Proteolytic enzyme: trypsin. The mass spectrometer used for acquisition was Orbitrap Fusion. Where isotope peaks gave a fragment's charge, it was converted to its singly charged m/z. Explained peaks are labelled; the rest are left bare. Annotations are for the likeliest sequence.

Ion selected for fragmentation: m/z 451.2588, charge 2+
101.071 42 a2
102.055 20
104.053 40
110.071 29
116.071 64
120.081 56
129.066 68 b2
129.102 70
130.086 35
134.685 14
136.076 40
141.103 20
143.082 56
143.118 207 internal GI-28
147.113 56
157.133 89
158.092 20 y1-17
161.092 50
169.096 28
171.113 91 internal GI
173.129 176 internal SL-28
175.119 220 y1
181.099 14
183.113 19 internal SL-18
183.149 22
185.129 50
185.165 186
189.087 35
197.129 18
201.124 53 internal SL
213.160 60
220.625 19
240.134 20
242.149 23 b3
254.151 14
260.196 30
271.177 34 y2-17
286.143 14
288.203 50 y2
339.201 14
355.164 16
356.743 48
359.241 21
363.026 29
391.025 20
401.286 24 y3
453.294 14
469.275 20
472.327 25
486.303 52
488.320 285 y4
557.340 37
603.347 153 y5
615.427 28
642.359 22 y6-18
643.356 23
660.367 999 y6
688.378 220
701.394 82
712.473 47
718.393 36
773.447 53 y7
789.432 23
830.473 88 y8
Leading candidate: AGIGDSLIR
Conf.: confident, 99%
Next best: none close
Explained intensity: 58%
Bond coverage: 8 of 8
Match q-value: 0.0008
Measured neutral mass: 900.503 Da
Order taken from the database: none